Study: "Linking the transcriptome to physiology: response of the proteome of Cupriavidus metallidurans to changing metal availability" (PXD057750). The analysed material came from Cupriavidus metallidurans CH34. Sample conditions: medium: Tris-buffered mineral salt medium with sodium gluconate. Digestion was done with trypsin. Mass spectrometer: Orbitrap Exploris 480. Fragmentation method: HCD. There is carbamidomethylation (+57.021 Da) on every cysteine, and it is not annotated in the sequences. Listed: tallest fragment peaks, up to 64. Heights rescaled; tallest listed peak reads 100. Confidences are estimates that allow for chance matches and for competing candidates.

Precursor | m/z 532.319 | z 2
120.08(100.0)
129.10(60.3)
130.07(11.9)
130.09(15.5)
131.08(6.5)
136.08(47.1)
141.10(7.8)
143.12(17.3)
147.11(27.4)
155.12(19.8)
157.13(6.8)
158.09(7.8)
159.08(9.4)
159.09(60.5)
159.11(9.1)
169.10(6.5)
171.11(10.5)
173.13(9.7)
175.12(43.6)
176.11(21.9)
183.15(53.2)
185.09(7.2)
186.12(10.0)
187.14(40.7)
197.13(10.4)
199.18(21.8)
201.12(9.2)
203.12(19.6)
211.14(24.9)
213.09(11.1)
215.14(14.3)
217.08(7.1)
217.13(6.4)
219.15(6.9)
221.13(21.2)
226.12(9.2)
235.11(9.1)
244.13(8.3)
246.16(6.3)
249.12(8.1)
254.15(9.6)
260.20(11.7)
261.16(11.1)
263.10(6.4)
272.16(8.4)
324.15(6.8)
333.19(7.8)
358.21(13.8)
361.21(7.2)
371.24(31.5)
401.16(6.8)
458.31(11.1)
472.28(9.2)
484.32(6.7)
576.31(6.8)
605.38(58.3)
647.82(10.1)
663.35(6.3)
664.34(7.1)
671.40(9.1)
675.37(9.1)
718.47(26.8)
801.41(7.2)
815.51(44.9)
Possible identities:
  FTPLFVIAR - high
Backbone bonds with an ion: 6 of 8
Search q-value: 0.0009
Source protein: Citrate synthase (prpC, Q1LN07)
Position in protein: 338-346
Precursor neutral mass: 1062.623 Da
Specificity: one end was not made by the enzyme
Residues the ladder does not order: F1-T2, V6-I7
Fragment ions: 120.08 -> immonium F, 605.38 -> y5, 815.51 -> y7, 175.12 -> y1, 718.47 -> y6, 221.13 -> a2, 358.21 -> int PLF, 458.31 -> y4, 249.12 -> b2, 158.09 -> y1-17, 246.16 -> y2